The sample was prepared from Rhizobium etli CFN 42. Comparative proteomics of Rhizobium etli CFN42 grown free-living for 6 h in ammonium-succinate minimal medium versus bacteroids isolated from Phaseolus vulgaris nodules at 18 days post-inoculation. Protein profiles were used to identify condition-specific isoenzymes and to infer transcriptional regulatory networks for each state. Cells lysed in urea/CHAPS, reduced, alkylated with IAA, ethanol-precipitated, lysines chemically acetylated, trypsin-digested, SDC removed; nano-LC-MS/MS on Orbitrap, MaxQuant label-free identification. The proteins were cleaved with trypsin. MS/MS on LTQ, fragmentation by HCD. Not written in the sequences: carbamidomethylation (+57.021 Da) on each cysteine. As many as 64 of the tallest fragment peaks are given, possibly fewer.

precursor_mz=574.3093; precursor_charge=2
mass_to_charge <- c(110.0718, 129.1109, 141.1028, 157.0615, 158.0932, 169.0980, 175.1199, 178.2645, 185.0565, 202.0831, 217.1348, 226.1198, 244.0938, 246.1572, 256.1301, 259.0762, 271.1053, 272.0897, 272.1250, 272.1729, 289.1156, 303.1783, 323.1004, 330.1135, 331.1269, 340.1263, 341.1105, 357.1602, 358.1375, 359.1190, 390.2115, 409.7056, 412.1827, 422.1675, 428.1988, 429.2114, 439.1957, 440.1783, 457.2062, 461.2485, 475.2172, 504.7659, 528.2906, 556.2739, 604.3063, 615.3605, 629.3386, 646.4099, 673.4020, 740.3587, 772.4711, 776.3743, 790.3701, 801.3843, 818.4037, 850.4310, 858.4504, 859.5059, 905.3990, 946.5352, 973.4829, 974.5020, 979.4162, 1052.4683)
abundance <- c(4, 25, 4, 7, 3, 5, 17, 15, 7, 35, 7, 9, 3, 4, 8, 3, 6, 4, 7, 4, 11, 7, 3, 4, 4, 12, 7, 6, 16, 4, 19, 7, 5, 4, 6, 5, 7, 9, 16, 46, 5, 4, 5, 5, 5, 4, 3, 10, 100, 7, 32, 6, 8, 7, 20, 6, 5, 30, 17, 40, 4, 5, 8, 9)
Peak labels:
175.1199 y1 +R
303.1783 y3 +AG
390.2115 y4 +S
461.2485 y5 +A
673.4020 y7 +VI
772.4711 y8 +V
859.5059 y9 +S
946.5352 y10 +S
202.0831 b2 +SN
289.1156 b3 +S
475.2172 b5 +SV
158.0932 y1-NH3
185.0565 b2-NH3
271.1053 b3-H2O
272.0897 b3-NH3
358.1375 b4-H2O
359.1190 b4-NH3
457.2062 b5-H2O
556.2739 b6-H2O
Call: SNSSVVIASAGR
Posterior probability: 99%
Runners-up: none
Modified residues: none; Elemental formula: C46H82N16O18; Monoisotopic mass: 1146.5993 Da; Share of listed intensity explained: 56%; Bond coverage: 8 of 11; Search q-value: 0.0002; From protein: Beta-ketothiolase (phbAch, Q2K324); Order not fixed by the main ion series: S1-N2, V6-I7, A10-G11